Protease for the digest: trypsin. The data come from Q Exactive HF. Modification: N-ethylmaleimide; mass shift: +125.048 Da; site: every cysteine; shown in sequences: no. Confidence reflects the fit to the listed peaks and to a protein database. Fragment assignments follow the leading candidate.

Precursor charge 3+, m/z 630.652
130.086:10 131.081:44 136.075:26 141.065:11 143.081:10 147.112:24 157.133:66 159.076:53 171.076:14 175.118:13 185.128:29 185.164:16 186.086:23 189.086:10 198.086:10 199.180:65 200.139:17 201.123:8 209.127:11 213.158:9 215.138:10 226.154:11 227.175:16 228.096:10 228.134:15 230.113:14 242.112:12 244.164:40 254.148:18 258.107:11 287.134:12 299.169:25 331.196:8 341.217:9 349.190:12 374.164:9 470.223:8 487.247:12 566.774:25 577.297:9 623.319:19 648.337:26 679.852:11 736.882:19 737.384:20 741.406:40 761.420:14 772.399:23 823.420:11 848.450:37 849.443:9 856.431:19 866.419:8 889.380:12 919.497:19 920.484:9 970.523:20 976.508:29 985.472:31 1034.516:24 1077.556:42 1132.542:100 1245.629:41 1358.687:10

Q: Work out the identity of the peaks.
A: 1132.542 y8, 199.180 int LI-CO, 159.076 b2, 131.081 a2, 1245.629 y9, 741.406 y5, 244.164 y2, 985.472 y7, 299.169 int ANL, 566.774 y8 2+, 1034.516 b10, 147.112 y1, 186.086 int AN, 772.399 y12 2+, 737.384 y11 2+ iso1, 736.882 y11 2+, 623.319 y9 2+, 856.431 y6, 200.139 int NL-CO, 227.175 int LI, 228.134 int NL, 171.076 int ST-H2O, 287.134 int TAN, 679.852 y10 2+, 141.065 b2-H2O, 226.154 y2-H2O, 228.096 b3-H2O, 189.086 int ST, 130.086 y1-NH3, 374.164 int STAN, 341.217 int NLI

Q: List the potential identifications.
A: ASSTANLIFEDCRIPK (prob. 99%)
Further peaks fit a co-eluting peptide: AITGASLADIMAK/2 at m/z 631.34, with 185.128 b2, 349.190 y3, 577.297 y5, 648.337 y6, 761.420 y7, 848.450 y8, 976.508 y10, 1077.556 y11